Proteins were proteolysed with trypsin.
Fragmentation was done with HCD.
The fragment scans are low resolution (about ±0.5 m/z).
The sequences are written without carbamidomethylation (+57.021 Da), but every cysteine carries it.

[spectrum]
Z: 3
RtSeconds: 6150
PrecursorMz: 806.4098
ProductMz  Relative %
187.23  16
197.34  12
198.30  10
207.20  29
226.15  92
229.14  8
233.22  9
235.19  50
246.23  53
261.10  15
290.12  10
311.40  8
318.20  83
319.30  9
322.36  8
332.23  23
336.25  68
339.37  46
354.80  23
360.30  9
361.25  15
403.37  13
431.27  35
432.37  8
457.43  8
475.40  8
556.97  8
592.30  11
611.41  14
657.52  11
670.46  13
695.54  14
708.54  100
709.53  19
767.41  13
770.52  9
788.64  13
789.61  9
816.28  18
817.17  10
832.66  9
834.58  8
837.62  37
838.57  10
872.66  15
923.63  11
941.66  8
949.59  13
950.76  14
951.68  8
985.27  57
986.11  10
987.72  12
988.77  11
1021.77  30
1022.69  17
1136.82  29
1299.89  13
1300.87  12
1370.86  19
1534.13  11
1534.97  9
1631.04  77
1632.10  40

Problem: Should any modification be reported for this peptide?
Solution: No, there is none to report.

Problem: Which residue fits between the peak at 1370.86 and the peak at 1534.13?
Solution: That is a gap of 163.27, so it matches tyrosine (Y) (residue mass 163.06).

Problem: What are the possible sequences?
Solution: AYTLPQLPYAYDALEPHIDAR
Match confidence: 99%

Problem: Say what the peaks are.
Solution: 246.23 y2 +AR | 361.25 y3 +D | 611.41 y5 +HI | 708.54 y6 +P | 354.80 y6^2+ | 837.62 y7 +E | 950.76 y8 +L | 1021.77 y9 +A | 1136.82 y10 +D | 1299.89 y11 +Y | 1370.86 y12 +A | 1534.13 y13 +Y | 767.41 y13^2+ | 1631.04 y14 +P | 816.28 y14^2+ | 872.66 y15^2+ +L | 985.27 y17^2+ +PQ | 235.19 b2 +AY | 336.25 b3 +T | 457.43 y4-NH3 | 318.20 b3-H2O | 431.27 b4-H2O | 770.52 b7-NH3 | 207.20 a2 | 432.37 b4-H2O iso1 | 709.53 y6 iso1 | 838.57 y7 iso1 | 951.68 y8 iso1 | 1022.69 y9 iso1 | 1300.87 y11 iso1 | 1534.97 y13 iso1 | 1632.10 y14 iso1

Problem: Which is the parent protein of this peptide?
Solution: Superoxide dismutase [Mn] (sodA, Q9RUV2), residues 2 to 22.

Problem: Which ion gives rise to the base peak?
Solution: That's y6 at m/z 708.54, in other words the last 6 residues (PHIDAR), charge 1+.